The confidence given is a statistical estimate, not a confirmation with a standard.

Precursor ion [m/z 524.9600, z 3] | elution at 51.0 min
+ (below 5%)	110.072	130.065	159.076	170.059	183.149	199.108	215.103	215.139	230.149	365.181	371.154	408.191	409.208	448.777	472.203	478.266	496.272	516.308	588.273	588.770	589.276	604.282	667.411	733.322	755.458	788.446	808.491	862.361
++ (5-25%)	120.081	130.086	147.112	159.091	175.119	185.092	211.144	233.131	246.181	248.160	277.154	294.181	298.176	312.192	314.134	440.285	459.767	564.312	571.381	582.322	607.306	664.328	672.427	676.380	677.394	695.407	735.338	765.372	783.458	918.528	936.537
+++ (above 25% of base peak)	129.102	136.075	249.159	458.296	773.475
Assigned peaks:
- y1, 147.112
- y2, 294.181
- y3, 409.208
- y5, 607.306
- y6, 664.328
- y7, 765.372
- y9++, 496.272
- b6, 582.322
- b7, 695.407
- b8, 808.491
- y1-H2O, 129.102
- y1-NH3, 130.086
- y2-NH3, 277.154
- b5-NH3, 478.266
- b6-H2O, 564.312
- b7-H2O, 677.394
- a7, 667.411
- internal PSL, 298.176
- internal PTD, 314.134
- internal GPTD, 371.154
- imm(F), 120.081
Peptide: KAPTPSLITGPTDFK
Est. probability: 0.99
PTMs: none
Chemical formula: C72H117N17O22
Theoretical neutral mass: 1571.8559 Da
Matched intensity: 30%
Bonds covered: 8 of 14
Source protein: Epidermal growth factor receptor pathway substrate clone 15, isoform A (Eps-15, Q9W111)
Location: 967-981
Neutral mass: 1571.858 Da
Stretches of unproven order: K1-S6, P11-T12

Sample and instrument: Sample species: Drosophila melanogaster. Digestion of the proteins employed trypsin. Run on Q Exactive, fragmented with HCD.